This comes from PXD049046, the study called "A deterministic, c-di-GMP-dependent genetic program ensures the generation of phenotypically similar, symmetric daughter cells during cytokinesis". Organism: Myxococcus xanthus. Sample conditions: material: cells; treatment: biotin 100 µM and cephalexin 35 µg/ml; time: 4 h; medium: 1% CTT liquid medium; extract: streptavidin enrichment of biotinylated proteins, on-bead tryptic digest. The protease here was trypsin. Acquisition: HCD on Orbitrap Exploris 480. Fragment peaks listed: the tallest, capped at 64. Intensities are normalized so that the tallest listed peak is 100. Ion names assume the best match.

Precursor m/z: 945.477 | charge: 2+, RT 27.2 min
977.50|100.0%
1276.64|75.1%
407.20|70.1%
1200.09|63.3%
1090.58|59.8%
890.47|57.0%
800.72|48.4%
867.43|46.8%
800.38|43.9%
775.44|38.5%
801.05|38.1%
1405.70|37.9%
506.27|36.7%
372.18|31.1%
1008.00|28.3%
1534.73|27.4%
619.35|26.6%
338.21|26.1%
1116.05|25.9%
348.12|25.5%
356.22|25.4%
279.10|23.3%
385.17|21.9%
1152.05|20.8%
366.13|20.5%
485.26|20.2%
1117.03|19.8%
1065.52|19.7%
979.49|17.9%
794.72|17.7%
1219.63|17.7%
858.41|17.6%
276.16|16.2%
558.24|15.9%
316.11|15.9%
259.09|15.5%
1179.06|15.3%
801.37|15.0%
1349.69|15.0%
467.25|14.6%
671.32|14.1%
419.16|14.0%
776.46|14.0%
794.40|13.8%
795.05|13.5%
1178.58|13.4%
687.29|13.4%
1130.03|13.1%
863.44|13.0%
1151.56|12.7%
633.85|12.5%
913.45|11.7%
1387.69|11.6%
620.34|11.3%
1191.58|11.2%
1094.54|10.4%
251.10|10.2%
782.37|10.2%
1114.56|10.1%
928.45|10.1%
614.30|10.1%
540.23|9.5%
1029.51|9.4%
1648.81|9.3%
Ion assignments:
259.09 → int EE
276.16 → y(2)
316.11 → int EEG
338.21 → b(3)-H2O
356.22 → b(3)
372.18 → int LEE
407.20 → y(3)
467.25 → b(4)-H2O
485.26 → b(4)
506.27 → y(4)
614.30 → b(5)
619.35 → y(5)
671.32 → b(6)
775.44 → y(7)
782.37 → b(7)-H2O
890.47 → y(8)
913.45 → b(8)
977.50 → y(9)
1090.58 → y(10)
1219.63 → y(11)
1276.64 → y(12)
1387.69 → y(13)-H2O
1405.70 → y(13)
1534.73 → y(14)
Matches:
1. EILEEGELSN[+0.9840]GVLVMEK: secure
Modified residues: deamidation on N10
Calculated mass: 1888.9340 Da
Matched intensity: 49%
Backbone bonds with an ion: 12 of 16
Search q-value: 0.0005